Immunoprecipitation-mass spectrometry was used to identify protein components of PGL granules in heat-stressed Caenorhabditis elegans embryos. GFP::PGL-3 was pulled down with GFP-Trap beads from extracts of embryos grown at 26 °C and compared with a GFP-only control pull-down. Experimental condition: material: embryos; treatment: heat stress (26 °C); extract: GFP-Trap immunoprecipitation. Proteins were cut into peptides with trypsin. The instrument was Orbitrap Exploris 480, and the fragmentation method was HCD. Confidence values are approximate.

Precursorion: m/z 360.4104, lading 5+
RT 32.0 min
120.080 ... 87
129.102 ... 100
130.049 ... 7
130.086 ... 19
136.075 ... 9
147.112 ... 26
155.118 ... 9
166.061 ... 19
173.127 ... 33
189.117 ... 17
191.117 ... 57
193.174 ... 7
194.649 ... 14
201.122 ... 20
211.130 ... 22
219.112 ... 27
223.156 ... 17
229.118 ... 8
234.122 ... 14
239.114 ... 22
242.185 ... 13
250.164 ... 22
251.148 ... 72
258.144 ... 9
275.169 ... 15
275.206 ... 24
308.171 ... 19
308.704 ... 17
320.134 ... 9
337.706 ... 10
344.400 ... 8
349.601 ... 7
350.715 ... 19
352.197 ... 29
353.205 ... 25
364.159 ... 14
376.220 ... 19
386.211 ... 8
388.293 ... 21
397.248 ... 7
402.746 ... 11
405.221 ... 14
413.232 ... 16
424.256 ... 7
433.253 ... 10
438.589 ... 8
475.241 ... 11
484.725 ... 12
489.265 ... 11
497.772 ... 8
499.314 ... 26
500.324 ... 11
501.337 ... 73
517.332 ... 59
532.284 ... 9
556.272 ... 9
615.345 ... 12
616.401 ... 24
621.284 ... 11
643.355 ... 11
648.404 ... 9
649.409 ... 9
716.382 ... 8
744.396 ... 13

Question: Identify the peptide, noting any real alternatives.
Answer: LHTPLRFESTVELKK
How sure: confident, 99%

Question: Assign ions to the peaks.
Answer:
mz,ion
120.08,F immonium
129.10,y1-18
130.09,y1-17
147.11,y1
194.65,y3^2
223.16,a2
250.16,y4-18^2
251.15,b2
275.21,y2
308.70,y5^2
350.72,b6-18^2
352.20,b3
388.29,y3
402.75,y7^2
433.25,b7^2
489.27,b8-17^2
497.77,b8^2
517.33,y4
532.28,b9-18^2
616.40,y5
643.36,internal-PLRFE